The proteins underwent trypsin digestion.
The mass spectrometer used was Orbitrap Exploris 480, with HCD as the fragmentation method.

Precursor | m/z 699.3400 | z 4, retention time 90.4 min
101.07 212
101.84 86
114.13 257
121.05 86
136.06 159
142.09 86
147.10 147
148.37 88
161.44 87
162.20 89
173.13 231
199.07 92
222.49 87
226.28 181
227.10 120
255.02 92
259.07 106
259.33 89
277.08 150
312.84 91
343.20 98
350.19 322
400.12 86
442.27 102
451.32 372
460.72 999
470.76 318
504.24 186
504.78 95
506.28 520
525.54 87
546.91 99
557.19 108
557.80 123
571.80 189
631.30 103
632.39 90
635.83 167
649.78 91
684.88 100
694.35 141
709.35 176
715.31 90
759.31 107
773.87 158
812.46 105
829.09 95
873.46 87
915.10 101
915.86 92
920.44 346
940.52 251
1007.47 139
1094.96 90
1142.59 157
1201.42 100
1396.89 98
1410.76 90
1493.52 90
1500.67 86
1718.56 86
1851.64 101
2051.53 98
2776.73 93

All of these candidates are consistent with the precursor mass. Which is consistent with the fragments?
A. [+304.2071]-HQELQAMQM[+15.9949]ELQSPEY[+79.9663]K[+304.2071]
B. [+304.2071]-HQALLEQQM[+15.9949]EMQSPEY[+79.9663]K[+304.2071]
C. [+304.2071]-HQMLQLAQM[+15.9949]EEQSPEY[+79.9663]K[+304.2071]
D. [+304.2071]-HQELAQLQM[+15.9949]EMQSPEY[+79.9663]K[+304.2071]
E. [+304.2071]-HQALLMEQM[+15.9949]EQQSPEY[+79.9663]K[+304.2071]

The answer is A. The counts of b and y ions that match are 17 for A, 7 for B, 7 for C, 10 for D and 7 for E.

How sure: near certain
Annotated peaks: y1+ 451.32 | y2+ 694.35 | y4+ 920.44 | y4++ 460.72 | y5+ 1007.47 | y5++ 504.24 | b1+ 442.27 | b3++ 350.19 | b4+ 812.46 | b5+ 940.52 | b5++ 470.76 | b6++ 506.28 | b7+ 1142.59 | b7++ 571.80 | b8++ 635.83 | b9++ 709.35 | b10++ 773.87 | internal PE 227.10 | internal M[+15.9949]E-H2O 259.07 | internal M[+15.9949]E 277.08 | Q immonium 101.07